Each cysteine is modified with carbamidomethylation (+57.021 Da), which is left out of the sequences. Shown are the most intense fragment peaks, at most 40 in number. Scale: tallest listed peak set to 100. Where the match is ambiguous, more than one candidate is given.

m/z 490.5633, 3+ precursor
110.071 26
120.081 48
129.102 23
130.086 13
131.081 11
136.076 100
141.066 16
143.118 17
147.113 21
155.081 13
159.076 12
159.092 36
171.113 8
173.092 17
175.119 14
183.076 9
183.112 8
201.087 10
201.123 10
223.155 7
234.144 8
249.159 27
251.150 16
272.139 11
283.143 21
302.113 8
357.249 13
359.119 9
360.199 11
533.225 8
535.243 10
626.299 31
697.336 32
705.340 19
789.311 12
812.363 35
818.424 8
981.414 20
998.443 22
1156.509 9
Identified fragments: 175.119 = y1 | 360.199 = y3 | 626.299 = y5 | 697.336 = y6 | 812.363 = y7 | 998.443 = y8 | 535.243 = y9(2+) | 1156.509 = y10 | 201.087 = b2 | 981.414 = y8-17 | 183.076 = b2-18 | 173.092 = a2 | 110.071 = imm. H | 159.092 = imm. W
Interpretation: EALSAWDAHEQGR
ID confidence: near certain
Also possible: none close
Molecular formula: C62H92N20O22
Bonds covered: 9 of 12
Observed mass: 1468.668 Da
Residues the ladder does not order: E1-A2, H9-E10, Q11-G12

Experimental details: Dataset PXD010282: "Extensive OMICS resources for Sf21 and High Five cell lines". Organisms in this study: Spodoptera frugiperda and Trichoplusia ni. Conditions of this sample: strain: Sf21; material: cells; extract: tryptic peptides, high pH reversed-phase prefractionated; method: MaxQuant Andromeda peak list, HCD FTMS. Protein digestion was performed with trypsin. Multiply charged fragments may be listed at their singly charged m/z, since the data were charge-deconvoluted.